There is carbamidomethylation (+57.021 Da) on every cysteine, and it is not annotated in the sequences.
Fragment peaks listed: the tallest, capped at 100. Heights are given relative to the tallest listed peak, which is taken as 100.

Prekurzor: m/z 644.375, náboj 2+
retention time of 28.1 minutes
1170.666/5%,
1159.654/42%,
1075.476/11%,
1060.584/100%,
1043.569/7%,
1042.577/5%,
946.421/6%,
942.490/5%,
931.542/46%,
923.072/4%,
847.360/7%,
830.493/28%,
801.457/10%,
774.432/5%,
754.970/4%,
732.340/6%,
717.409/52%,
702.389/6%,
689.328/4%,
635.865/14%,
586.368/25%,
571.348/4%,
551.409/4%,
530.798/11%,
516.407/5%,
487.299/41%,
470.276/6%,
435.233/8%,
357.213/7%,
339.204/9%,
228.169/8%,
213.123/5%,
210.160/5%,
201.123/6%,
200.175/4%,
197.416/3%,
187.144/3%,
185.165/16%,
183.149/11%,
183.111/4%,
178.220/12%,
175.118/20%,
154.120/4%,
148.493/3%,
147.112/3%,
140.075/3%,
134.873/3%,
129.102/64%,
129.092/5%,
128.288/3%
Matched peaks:
175.118 → y1
487.299 → y4
586.368 → y5
717.409 → y6
830.493 → y7
931.542 → y8
1060.584 → y9
530.798 → y9^2
1159.654 → y10
228.169 → b2
357.213 → b3
571.348 → b5
702.389 → b6
801.457 → b7
470.276 → y4-NH3
1042.577 → y9-H2O
210.160 → b2-H2O
339.204 → b3-H2O
200.175 → a2
635.865 → precursor-NH3^2
Best hit: KVETLMVPSKR (confident)
Bond coverage: 8 of 10 | Protein match: Kinectin (KTN1, Q86UP2) | Location: 180-190 | Species: Homo sapiens | Measured neutral mass: 1286.735 Da | Order not fixed by the main ion series: P8-K10

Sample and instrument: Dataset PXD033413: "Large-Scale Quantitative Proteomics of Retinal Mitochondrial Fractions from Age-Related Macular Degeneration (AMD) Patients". The sample derives from Homo sapiens. Conditions of this sample: material: retinal pigment epithelium, organelle-enriched fraction; clinical group: early AMD (Minnesota Grading System stage 2). The peptides result from digestion with trypsin. Run on Orbitrap Fusion Lumos.